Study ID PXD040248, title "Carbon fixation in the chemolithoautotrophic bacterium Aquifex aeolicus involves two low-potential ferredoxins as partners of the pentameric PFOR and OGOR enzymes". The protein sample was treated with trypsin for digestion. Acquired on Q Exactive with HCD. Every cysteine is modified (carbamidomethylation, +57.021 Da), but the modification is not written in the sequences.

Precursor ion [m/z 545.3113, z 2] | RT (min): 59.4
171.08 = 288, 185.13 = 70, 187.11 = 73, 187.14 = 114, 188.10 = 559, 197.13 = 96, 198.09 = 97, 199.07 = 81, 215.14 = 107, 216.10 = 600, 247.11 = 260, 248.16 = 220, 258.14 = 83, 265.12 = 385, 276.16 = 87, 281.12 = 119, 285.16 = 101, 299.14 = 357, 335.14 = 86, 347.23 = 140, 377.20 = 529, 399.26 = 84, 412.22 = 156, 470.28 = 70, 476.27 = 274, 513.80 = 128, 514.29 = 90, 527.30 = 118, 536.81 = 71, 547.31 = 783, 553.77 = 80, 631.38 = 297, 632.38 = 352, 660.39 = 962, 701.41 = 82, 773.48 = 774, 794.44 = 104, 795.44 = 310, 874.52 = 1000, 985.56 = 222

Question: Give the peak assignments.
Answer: 276.16 [y2], 377.20 [y3], 476.27 [y4], 547.31 [y5], 660.39 [y6], 773.48 [y7], 874.52 [y8], 216.10 [b2], 258.14 [y2-18], 198.09 [b2-18], 199.07 [b2-17], 299.14 [b3-18], 412.22 [b4-18], 188.10 [a2], 185.13 [int(IA)], 187.14 [int(TL-28)], 197.13 [int(TL-18)], 215.14 [int(TL)], 399.26 [int(TLIA)]

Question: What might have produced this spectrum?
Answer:
1. NTTLIAVTEK (prob. 99%)